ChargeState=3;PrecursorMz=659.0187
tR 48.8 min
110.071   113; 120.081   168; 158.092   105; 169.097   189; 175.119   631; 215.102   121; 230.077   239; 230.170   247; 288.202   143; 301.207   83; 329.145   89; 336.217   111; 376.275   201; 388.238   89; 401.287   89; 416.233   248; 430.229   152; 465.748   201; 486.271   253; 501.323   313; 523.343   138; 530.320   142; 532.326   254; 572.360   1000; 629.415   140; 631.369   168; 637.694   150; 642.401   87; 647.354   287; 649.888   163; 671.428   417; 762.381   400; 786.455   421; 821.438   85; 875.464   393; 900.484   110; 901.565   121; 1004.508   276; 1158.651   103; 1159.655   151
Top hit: [+229.1629]-GTIAVDNAELDDMILR
Estimated confidence: very high, 99%
Observed mass: 1974.034 Da; Order taken from the database: G1-T2, N7-A8
Fragment matches:
y1-NH3: 158.092
y1: 175.119
VD internal: 215.102
DN internal: 230.077
cleaved tag: 230.170
y2: 288.202
VDN internal: 329.145
b2: 388.238
y3: 401.287
b3: 501.323
y4: 532.326
b4: 572.360
y5: 647.354
b5: 671.428
y6: 762.381
b6: 786.455
y7: 875.464
y8: 1004.508

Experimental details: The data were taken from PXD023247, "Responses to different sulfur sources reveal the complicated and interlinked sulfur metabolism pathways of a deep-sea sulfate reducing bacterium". Source species: Oceanidesulfovibrio marinus. Experimental condition: run type: fraction series; strain: CS1; material: cells. Digestion protease: trypsin. Note that the data were acquired on Q Exactive Plus with HCD fragmentation.